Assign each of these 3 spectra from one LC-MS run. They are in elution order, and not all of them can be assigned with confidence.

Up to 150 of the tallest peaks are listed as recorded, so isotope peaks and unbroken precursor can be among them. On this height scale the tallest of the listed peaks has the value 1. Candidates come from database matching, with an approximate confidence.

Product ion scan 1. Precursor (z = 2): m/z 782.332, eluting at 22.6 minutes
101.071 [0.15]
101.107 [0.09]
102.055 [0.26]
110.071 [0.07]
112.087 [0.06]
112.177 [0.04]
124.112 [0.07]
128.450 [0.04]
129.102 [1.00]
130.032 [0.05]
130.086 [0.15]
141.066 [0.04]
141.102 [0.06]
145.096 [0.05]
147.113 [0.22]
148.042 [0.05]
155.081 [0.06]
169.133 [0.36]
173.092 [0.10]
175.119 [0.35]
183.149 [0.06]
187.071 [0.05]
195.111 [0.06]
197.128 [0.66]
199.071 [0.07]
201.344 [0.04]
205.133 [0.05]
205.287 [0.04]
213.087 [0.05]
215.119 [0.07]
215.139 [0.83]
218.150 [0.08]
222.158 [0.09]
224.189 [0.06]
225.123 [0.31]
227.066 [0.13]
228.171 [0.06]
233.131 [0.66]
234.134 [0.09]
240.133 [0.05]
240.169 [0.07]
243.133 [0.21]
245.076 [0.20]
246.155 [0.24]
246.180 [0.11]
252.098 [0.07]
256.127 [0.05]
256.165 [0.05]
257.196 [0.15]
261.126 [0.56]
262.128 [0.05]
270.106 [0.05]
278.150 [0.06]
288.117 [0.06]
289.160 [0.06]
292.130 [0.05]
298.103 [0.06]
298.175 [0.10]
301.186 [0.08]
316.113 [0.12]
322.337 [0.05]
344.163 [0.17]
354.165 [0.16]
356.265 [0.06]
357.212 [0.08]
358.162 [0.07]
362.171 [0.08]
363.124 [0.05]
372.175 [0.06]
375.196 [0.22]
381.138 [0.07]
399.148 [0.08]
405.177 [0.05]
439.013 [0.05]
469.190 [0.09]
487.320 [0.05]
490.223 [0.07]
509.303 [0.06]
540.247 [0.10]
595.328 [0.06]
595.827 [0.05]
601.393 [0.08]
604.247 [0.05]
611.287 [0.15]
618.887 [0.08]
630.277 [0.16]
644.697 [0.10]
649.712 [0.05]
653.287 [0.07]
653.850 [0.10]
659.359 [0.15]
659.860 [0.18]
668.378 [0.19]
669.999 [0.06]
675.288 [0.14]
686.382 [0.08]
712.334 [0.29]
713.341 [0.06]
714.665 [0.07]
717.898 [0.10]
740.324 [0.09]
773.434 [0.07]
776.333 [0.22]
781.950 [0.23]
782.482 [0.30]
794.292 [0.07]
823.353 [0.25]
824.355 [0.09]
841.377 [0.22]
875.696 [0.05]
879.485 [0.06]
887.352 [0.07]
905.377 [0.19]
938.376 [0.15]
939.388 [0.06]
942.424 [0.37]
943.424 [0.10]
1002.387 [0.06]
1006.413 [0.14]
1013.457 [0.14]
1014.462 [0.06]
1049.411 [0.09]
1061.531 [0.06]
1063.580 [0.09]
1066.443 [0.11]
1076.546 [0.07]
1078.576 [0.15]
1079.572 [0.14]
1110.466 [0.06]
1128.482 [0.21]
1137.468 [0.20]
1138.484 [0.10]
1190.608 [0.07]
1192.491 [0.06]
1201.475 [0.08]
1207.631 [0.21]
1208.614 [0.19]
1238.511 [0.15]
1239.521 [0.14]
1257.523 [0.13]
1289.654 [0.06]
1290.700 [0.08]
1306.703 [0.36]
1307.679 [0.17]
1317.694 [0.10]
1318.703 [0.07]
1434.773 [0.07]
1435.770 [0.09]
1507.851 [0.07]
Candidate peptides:
#1 ELEDATETAD[Dehydrated]AM[Oxidation]NR	85%
Peak identities: 215.139 a2, 942.424 y9-CH4SO, 175.119 y1, 225.123 b2-H2O, 712.334 y7-CH4SO, 102.055 a1, 841.377 y8-CH4SO, 776.333 y7, 243.133 b2, 1128.482 y11-CH4SO, 905.377 y8, 354.165 b3-H2O, 611.287 y6-CH4SO, 675.288 y6, 1006.413 y9, 1013.457 y10-CH4SO, 1257.523 y12-CH4SO, 316.113 EDA internal, 943.424 y9-CH4SO M+1, 540.247 y5-CH4SO, 469.190 b4-H2O, 399.148 ETAD[Dehydrated] internal, 358.162 LED internal, 252.098 TAD[Dehydrated]-H2O internal, 1192.491 y11, 1014.462 y10-CH4SO M+1, 713.341 y7-CH4SO M+1, 289.160 y2, 372.175 b3, 298.103 EDA-H2O internal, 288.117 DAT internal, 1110.466 b11-H2O, 112.087 imm R-NH3, 604.247 y5, 270.106 TAD[Dehydrated] internal

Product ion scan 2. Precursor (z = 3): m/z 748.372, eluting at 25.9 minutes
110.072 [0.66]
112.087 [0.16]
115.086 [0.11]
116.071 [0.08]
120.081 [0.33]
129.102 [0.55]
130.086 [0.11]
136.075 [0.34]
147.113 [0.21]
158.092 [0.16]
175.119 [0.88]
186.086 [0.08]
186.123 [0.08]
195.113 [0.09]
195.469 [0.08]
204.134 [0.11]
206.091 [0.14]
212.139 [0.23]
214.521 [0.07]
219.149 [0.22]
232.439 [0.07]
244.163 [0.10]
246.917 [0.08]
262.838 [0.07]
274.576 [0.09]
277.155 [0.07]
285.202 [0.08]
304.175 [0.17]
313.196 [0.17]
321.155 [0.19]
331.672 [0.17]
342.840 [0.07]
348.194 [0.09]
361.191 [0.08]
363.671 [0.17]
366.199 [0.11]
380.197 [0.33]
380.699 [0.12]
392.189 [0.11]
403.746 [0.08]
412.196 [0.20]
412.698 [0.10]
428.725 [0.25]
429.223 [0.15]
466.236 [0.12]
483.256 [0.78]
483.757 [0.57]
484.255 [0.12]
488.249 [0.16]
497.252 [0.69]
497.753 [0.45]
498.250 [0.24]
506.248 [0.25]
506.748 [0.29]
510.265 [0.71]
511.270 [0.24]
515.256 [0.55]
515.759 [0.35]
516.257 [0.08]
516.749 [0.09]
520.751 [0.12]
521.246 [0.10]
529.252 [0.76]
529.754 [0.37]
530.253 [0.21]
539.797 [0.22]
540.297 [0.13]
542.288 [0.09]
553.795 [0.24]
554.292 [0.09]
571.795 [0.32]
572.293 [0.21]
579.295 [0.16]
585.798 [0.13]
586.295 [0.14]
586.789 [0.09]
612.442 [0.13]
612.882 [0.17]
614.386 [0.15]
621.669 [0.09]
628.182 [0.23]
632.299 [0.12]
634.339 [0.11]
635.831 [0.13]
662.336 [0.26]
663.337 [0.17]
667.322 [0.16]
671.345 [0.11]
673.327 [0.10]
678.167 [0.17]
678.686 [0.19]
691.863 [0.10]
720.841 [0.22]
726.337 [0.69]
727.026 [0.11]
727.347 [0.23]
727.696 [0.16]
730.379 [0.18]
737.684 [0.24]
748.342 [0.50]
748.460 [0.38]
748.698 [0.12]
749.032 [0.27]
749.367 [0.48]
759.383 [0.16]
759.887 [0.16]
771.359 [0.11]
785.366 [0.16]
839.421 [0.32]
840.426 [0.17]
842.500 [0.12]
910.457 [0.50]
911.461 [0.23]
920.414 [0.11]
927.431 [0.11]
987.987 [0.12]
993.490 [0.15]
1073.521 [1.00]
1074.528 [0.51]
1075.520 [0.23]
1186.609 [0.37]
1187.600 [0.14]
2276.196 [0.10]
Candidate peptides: no confident match

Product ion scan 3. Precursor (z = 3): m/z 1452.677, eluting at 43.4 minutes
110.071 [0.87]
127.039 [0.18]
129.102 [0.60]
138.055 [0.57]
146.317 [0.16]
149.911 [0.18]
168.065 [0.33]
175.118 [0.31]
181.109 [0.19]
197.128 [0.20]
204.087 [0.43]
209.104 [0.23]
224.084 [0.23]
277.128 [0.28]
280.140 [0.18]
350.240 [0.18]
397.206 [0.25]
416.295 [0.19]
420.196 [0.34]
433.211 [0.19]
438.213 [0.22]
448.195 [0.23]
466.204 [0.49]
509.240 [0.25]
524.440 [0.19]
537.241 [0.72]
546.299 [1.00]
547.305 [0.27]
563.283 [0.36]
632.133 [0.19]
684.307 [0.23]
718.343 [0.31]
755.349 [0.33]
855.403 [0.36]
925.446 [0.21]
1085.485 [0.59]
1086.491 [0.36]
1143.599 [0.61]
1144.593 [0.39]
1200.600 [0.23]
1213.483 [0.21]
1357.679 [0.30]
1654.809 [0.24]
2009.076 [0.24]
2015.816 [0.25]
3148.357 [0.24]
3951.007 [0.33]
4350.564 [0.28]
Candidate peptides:
#1 EGAAHAFAQYNM[Oxidation]DQFTPVKIEGYDDQVLITEHGDLGNSR at M+3	55%
#2 EGAAHAFAQYNM[Oxidation]DQFTPVKIEGYDDQ[Deamidated]VLITEHGDLGNSR at M+2	25%
#3 EGAAHAFAQYN[Deamidated]M[Oxidation]DQFTPVKIEGYDDQVLITEHGDLGNSR at M+2	5%
The 1 Da shift has two readings: isotope or deamidation.
Peak identities under the best match: 546.299 y5, 110.071 imm H, 537.241 b6, 1085.485 y10, 466.204 b5, 855.403 y8, 1086.491 y10 M+1, 755.349 b8, 175.118 y1, 718.343 y7, 547.305 y5 M+1, 448.195 b5-H2O, 684.307 b7, 433.211 y4, 280.140 AAH internal

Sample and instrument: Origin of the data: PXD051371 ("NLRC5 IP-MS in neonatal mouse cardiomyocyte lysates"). The sample was prepared from Mus musculus. Neonatal mouse cardiomyocyte lysates were immunoprecipitated with an anti-NLRC5 antibody or control IgG to identify NLRC5-interacting proteins. Runs appear to come from two cell conditions, likely a negative control and NLRC5 overexpression. The digestion used trypsin. Fragmentation was carried out by HCD, with Q Exactive HF as the instrument.